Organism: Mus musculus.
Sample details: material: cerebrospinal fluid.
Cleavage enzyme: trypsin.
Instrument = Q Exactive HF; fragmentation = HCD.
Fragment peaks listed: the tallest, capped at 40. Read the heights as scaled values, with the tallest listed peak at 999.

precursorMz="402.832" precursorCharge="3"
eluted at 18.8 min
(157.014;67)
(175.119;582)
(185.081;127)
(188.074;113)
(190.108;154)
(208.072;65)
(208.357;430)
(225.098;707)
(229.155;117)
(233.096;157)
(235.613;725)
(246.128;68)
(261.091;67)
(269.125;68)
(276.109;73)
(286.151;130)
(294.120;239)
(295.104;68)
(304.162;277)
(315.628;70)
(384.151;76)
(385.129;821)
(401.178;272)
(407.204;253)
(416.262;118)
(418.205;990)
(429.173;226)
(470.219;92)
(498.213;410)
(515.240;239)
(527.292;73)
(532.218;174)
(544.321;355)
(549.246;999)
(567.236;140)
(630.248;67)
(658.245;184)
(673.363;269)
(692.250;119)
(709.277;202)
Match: SHC[+57.0215]IC[+57.0215]MNER - high
PTMs: carbamidomethylation on C3 and carbamidomethylation on C5; Molecular formula: C45H75N17O16S3; Calculated mass: 1205.4740 Da; Bond coverage: 7 of 8; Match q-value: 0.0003; From protein: Alpha-2-macroglobulin-P (A2m, Q6GQT1); Position in protein: 845-853; Stretches of unproven order: S1-H2
Marked peaks: 175.119 y1+ | 225.098 b2+ | 286.151 y2-H2O+ | 304.162 y2+ | 385.129 b3+ | 401.178 y3-NH3+ | 418.205 y3+ | 470.219 a4+ | 498.213 b4+ | 532.218 y4-NH3+ | 549.246 y4+ | 630.248 a5+ | 658.245 b5+ | 692.250 y5-NH3+ | 709.277 y5+